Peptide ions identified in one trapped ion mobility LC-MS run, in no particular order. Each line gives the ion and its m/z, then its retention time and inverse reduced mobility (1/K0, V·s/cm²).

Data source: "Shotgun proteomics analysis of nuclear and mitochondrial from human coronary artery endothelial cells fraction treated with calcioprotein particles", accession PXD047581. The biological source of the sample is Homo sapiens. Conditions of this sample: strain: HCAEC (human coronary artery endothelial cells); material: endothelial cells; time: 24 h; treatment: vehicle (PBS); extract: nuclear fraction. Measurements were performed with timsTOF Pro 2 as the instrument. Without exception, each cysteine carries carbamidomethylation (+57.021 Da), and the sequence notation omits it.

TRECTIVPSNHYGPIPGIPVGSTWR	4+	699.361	37.4	0.982
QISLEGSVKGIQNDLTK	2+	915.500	33.0	1.212
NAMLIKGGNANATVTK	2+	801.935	13.5	1.077
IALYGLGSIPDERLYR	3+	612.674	41.1	0.822
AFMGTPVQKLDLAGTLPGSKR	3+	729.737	34.8	0.999
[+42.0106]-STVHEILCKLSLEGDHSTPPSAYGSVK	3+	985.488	42.0	1.148
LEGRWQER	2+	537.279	9.0	0.883
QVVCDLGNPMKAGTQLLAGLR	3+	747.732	45.2	1.010
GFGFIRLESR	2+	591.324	29.5	0.936
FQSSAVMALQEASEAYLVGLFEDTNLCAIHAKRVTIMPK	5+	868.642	52.4	1.068
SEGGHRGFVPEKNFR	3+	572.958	9.6	0.861
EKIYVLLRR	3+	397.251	17.1	0.714
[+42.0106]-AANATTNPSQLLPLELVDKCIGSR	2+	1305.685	50.8	1.355
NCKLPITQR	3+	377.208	10.7	0.730
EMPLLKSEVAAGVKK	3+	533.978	20.2	0.820
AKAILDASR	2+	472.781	9.1	0.848
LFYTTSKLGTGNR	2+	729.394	17.9	1.061
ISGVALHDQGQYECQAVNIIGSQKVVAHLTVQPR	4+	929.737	38.3	1.132
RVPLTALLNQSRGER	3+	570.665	22.1	0.891
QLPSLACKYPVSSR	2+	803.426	22.2	1.058
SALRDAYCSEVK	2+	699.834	12.8	1.013
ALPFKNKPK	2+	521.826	8.3	0.895
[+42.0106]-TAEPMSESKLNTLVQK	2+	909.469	30.0	1.137
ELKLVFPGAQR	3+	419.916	29.5	0.761
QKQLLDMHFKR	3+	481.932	14.4	0.795
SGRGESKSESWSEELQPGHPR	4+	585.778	12.3	0.866
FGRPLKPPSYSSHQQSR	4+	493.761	10.4	0.855
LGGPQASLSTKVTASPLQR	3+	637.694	24.7	0.867
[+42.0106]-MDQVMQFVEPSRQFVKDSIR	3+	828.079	48.3	0.997
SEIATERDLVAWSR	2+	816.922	27.6	1.067
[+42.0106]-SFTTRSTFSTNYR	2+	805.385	24.9	1.053
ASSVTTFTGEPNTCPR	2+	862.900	19.0	1.034
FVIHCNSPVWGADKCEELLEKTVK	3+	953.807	34.0	1.056
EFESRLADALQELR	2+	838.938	40.3	1.116
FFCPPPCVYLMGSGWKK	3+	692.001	42.7	0.975
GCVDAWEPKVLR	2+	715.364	26.8	1.017
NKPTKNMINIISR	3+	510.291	15.5	0.822
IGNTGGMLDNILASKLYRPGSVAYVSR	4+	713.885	42.6	0.925
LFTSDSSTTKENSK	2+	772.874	8.9	1.043
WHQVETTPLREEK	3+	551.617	12.2	0.844
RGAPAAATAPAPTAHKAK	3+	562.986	7.6	0.918
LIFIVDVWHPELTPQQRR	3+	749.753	45.7	0.932
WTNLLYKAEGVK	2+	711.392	26.8	1.047
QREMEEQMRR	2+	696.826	7.5	0.965
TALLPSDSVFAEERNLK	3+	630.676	34.5	0.907
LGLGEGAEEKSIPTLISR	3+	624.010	33.9	0.865
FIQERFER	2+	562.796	13.9	0.908
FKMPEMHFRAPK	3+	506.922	22.8	0.764
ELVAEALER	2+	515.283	23.2	0.839
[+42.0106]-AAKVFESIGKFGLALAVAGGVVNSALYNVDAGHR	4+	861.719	54.3	1.020
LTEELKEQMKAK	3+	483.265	11.2	0.780
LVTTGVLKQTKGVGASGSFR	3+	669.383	20.7	0.905
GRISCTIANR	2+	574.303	8.8	0.926
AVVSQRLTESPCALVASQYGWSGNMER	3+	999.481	38.1	1.125
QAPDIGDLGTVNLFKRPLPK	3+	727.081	39.0	0.957
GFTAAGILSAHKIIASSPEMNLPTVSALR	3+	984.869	45.7	1.141
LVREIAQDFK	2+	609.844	19.3	0.967
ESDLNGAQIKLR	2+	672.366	17.7	0.992
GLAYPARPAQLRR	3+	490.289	13.6	0.795
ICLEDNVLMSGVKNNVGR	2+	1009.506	33.6	1.221
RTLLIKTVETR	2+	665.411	13.3	0.980
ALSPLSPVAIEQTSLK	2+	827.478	40.4	1.076